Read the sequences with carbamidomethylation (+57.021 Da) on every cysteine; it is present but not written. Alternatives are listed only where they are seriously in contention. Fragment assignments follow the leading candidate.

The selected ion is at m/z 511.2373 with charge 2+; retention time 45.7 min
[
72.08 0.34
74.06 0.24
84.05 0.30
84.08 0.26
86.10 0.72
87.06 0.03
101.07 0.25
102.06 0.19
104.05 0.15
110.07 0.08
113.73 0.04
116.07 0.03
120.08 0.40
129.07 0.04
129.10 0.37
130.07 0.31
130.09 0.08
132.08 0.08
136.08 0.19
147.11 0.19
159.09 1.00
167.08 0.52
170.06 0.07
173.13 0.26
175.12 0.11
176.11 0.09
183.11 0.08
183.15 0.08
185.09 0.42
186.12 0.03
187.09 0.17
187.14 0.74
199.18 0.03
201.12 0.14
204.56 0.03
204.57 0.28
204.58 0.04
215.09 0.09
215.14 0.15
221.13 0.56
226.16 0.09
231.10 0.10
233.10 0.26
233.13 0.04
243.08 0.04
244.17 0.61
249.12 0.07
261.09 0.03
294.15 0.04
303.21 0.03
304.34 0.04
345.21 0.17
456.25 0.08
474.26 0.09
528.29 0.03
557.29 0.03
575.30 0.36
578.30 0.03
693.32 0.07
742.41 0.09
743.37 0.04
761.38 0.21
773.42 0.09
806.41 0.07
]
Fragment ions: 159.09 = imm(W), 244.17 = y2, 129.10 = y1-18, 575.30 = y5, 84.05 = imm(E-18), 84.08 = imm(K-17), 233.10 = a2, 74.06 = imm(T), 761.38 = y6, 102.06 = a1, 147.11 = y1, 345.21 = y3, 104.05 = imm(M), 474.26 = y4, 226.16 = y2-18, 456.25 = y4-18, 130.09 = y1-17, 743.37 = y6-18, 243.08 = b2-18, 557.29 = y5-18, 261.09 = b2
Likeliest peptide: EMWTETPK
Confidence in the match: 99%
Elemental formula: C45H68N10O15S
Matched intensity: 40%
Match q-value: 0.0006
Stretches of unproven order: E1-M2

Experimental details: Protease for the digest: trypsin. Tandem mass spectra were obtained on Q Exactive.